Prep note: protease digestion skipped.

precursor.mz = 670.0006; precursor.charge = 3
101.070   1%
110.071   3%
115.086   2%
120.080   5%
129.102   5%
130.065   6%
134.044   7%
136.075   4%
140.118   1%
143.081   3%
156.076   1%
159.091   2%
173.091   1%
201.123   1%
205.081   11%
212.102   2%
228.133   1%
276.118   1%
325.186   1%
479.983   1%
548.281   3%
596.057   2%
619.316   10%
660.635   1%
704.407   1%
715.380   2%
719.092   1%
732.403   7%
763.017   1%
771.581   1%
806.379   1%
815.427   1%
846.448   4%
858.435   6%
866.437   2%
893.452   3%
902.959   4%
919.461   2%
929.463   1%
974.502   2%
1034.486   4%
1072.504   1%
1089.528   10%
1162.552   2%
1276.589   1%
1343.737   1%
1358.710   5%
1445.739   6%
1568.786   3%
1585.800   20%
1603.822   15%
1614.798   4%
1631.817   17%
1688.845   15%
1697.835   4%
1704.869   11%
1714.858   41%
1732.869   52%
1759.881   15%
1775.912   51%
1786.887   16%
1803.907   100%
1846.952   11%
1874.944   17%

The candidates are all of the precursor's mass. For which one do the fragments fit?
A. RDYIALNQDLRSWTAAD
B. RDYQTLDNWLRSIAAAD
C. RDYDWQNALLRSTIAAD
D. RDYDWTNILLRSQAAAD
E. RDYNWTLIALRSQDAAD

(A)
Count the b and y ions that match: 20 for A, 7 for B, 6 for C, 6 for D and 6 for E.

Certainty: confident, 99%
Ion assignments: immonium Q = 101.07 | internal AA-CO = 115.09 | y1 = 134.04 | immonium Y = 136.08 | internal AA = 143.08 | immonium W = 159.09 | internal TA = 173.09 | y2 = 205.08 | internal LN = 228.13 | y3 = 276.12 | b4 = 548.28 | b5 = 619.32 | a6 = 704.41 | b6-NH3 = 715.38 | b6 = 732.40 | y7 = 806.38 | b7 = 846.45 | b15-H2O^2 = 893.45 | y8 = 919.46 | b16-NH3^2 = 929.46 | b8 = 974.50 | y9 = 1034.49 | b9-NH3 = 1072.50 | b9 = 1089.53 | y10 = 1162.55 | y11 = 1276.59 | b11 = 1358.71 | b12 = 1445.74 | a13 = 1603.82 | b13-NH3 = 1614.80 | b13 = 1631.82 | a14 = 1704.87 | b14-H2O = 1714.86 | b14 = 1732.87 | a15 = 1775.91 | b15-NH3 = 1786.89 | b15 = 1803.91 | a16 = 1846.95 | b16 = 1874.94